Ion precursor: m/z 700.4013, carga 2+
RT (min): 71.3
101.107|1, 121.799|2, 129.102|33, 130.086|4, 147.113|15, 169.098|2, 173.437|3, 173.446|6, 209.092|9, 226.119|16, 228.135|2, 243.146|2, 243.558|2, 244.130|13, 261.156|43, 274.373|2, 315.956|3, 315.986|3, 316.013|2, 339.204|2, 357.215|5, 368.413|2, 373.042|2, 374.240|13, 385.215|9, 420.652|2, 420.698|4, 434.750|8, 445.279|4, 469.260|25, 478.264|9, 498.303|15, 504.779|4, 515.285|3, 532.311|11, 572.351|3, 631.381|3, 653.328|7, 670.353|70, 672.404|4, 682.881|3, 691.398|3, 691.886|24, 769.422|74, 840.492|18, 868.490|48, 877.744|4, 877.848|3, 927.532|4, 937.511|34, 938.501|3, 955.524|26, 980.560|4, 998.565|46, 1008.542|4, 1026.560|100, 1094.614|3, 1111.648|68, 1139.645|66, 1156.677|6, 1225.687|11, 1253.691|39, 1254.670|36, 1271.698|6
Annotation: {"y(1)": 147.113, "y(2)": 261.156, "y(3)": 374.240, "y(4)": 445.279, "y(5)": 532.311, "y(6)": 631.381, "b(4)": 498.303, "b(6)": 670.353, "b(7)": 769.422, "b(7)++": 385.215, "b(8)": 868.490, "b(8)++": 434.750, "b(9)": 955.524, "b(9)++": 478.264, "b(10)": 1026.560, "b(11)": 1139.645, "b(12)": 1253.691, "y(1)-H2O": 129.102, "y(1)-NH3": 130.086, "y(2)-H2O": 243.146, "y(2)-NH3": 244.130, "y(3)-NH3": 357.215, "y(5)-NH3": 515.285, "y(12)-H2O": 1225.687, "b(6)-NH3": 653.328, "b(9)-H2O": 937.511, "b(9)-NH3": 938.501, "b(9)-H2O++": 469.260, "b(10)-H2O": 1008.542, "b(10)-H2O++": 504.779, "a(8)": 840.492, "a(9)": 927.532, "a(10)": 998.565, "a(11)": 1111.648, "precursor-H2O++": 691.398, "precursor-NH3++": 691.886, "internal-LN": 228.135, "Imm-K": 101.107}
Peptide call: RVIEGDVVSALNK (99%)
Mods: none | Monoisotopic mass: 1398.7831 Da | Error: +3.5 ppm | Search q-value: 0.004 | From protein: LIM and senescent cell antigen-like-containing domain protein 1 (LIMS1, P48059) | Location: 257-269 | Taxon: Homo sapiens | Observed mass: 1398.788 Da

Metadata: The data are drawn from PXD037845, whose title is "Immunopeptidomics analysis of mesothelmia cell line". Species of origin: Homo sapiens. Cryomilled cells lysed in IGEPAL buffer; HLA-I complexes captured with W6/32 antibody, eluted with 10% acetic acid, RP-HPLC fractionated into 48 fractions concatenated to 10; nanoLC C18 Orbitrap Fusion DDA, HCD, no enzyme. Protease digestion: not performed. Instrument = Orbitrap Fusion.